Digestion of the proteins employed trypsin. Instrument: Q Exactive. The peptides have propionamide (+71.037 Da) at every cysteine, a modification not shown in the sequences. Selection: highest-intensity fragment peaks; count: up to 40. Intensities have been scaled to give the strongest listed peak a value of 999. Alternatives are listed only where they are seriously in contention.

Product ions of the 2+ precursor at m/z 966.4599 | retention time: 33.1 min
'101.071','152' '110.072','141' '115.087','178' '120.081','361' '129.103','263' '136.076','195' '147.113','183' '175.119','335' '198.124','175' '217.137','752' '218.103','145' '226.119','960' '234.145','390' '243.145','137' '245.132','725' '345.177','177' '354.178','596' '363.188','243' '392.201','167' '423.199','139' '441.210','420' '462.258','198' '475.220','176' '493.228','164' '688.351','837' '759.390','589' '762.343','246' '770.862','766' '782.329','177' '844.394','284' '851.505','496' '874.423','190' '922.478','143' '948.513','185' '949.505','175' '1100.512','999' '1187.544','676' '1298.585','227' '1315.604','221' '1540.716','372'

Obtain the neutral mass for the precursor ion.
It is 1930.905 Da, since (m/z − 1.00728) × 2 gives that value.

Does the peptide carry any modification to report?
No, nothing to report.

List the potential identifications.
MLFPQQSPEDAPEVESK
Assignment confidence: 0.99

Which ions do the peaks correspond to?
101.071 Q immonium, 120.081 F immonium, 129.103 y(1)-H2O, 147.113 y(1), 198.124 PQ-CO internal, 217.137 a(2), 226.119 PQ internal, 234.145 y(2), 245.132 b(2), 345.177 y(3)-H2O, 354.178 PQQ internal, 363.188 y(3), 392.201 b(3), 441.210 PQQS internal, 462.258 y(4), 493.228 y(9)-H2O^2, 688.351 y(6), 759.390 y(7), 762.343 y(14)-NH3^2, 770.862 y(14)^2, 844.394 y(15)^2, 874.423 y(8), 1100.512 y(10), 1187.544 y(11), 1298.585 y(12)-NH3, 1315.604 y(12), 1540.716 y(14)

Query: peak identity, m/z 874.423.
m/z 874.423 represents y(8), namely the last 8 residues (DAPEVESK), charge 1+.

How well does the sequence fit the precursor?
From the calculated m/z, 966.4564, an error of +3.6 ppm follows.